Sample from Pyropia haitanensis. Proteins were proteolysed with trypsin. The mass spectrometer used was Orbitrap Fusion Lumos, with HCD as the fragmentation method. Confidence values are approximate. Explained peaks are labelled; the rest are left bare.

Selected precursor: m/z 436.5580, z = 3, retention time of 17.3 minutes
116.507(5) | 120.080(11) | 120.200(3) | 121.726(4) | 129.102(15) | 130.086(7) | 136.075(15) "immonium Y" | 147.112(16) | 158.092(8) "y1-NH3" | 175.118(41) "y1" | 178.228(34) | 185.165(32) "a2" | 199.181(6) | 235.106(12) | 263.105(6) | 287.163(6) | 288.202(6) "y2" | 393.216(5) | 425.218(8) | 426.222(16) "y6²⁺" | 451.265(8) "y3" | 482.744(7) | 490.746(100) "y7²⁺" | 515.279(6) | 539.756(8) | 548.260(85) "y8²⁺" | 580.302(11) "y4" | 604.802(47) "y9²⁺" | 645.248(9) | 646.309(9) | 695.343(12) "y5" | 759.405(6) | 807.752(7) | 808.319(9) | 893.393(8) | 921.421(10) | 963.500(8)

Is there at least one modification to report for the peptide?
No reportable modification.

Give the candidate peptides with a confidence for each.
VLDERDEYIR [firm]

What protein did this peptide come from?
ATP synthase subunit b', chloroplastic (atpF2, Q1XDP2, Pyropia yezoensis), residues 48 to 57 (not unique: other genes encoding it, 1).